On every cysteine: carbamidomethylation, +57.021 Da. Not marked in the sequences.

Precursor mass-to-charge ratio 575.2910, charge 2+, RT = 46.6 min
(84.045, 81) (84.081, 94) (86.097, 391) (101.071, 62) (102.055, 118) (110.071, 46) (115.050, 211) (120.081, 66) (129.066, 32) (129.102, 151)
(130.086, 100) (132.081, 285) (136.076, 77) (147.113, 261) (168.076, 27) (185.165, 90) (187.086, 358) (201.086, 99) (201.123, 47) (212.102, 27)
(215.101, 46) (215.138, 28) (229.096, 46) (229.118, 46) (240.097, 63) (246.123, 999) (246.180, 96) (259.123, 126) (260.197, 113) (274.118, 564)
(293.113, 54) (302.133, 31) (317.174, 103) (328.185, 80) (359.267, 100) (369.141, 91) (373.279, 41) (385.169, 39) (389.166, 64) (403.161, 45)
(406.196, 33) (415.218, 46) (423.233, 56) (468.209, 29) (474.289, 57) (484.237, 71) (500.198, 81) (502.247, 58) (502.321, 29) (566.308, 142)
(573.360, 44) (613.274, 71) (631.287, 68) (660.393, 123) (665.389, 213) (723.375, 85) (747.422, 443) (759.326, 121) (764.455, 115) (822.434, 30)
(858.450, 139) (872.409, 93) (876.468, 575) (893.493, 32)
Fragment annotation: 147.113 (y1), 246.180 (y2), 359.267 (y3), 474.289 (y4), 573.360 (y5), 660.393 (y6), 747.422 (y7), 876.468 (y8), 274.118 (b2), 403.161 (b3), 129.102 (y1-H2O), 130.086 (y1-NH3), 858.450 (y8-H2O), 246.123 (a2), 201.123 (DL-CO internal), 215.101 (VD internal), 229.118 (DL internal), 302.133 (SVD internal), 328.185 (VDL internal), 389.166 (SSVD internal), 415.218 (SVDL internal), 84.045 (immonium E-H2O), 84.081 (immonium K-NH3), 86.097 (immonium L/I), 102.055 (immonium E)
Top candidate: SWESSVDLVK (0.99)
Modified residues: none
Molecular formula: C51H80N12O18
Mass error: -3.4 ppm
Share of listed intensity explained: 58%
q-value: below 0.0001
Protein match: protein-histidine N-methyltransferase (SMACR_00233, A0A8S9A5N7)
Residues: 130-139
Taxon: Sordaria macrospora

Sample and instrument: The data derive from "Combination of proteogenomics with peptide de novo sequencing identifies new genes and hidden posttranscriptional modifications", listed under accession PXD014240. The specimen is from Sordaria macrospora. The sample: strain: R19027 (wild type); genotype: wild type; genome: PRJNA391581; material: mycelium; time: 7 days; medium: BMM liquid medium; method: trypsin digestion, pH 8. Proteins were cut into peptides with trypsin.